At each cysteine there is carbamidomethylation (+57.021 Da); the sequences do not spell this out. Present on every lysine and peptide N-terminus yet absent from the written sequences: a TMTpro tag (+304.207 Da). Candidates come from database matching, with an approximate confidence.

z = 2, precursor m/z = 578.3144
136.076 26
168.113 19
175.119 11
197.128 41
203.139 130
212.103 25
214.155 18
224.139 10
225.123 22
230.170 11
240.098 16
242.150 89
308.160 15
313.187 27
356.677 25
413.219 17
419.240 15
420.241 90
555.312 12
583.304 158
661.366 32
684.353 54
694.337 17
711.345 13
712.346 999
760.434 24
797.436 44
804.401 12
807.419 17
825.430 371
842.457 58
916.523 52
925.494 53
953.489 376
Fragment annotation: 203.139 = y2, 420.241 = b1, 583.304 = b2, 712.346 = b3, 825.430 = b4, 953.489 = b5, 313.187 = y3-H2O, 694.337 = b3-H2O, 807.419 = b4-H2O, 555.312 = a2, 684.353 = a3, 797.436 = a4, 925.494 = a5, 214.155 = internal-LQ-CO, 242.150 = internal-LQ, 136.076 = imm. Y
Candidate: DYELQLA
Reliability: high
Runners-up: none found
PTMs: only the fixed ones
Share of listed intensity explained: 86%
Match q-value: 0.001
Protein: Desmoplakin (Dsp, E9Q557)
Residues: 972-978
Protein's organism: Mus musculus
Neutral mass: 1154.614 Da
Specificity: one end was not made by the enzyme

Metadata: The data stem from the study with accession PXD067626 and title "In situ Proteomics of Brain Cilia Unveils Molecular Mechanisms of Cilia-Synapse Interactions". Organism of origin: Mus musculus. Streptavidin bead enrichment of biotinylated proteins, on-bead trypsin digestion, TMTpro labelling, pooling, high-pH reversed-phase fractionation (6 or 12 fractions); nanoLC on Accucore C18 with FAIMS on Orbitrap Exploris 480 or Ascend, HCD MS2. Sample conditions: extract: streptavidin-enriched biotinylated proteins; fraction: fraction 2. Enzymatic digestion was performed using trypsin. Fragmentation was done with HCD.